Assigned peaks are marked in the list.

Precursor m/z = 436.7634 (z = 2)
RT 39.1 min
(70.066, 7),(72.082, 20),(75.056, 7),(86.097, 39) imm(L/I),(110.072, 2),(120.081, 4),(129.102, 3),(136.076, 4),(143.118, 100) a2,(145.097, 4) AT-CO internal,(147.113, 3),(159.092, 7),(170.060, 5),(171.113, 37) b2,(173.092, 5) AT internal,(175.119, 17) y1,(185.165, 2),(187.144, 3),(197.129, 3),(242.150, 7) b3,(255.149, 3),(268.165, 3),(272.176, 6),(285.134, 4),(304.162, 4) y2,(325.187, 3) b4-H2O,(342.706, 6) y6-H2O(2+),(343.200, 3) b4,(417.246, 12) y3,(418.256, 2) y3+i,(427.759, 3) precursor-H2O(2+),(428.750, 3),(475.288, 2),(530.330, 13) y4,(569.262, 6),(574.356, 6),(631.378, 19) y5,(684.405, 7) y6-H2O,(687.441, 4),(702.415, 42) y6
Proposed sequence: GIATIIER 0.65; else GIATLLER 0.35
These differ only by I and L, which have the same mass.
Observed mass: 871.512 Da

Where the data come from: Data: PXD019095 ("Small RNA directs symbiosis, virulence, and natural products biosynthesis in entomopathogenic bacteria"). The analysed material came from Photorhabdus laumondii. The digestion used trypsin. Acquisition was done on Q Exactive.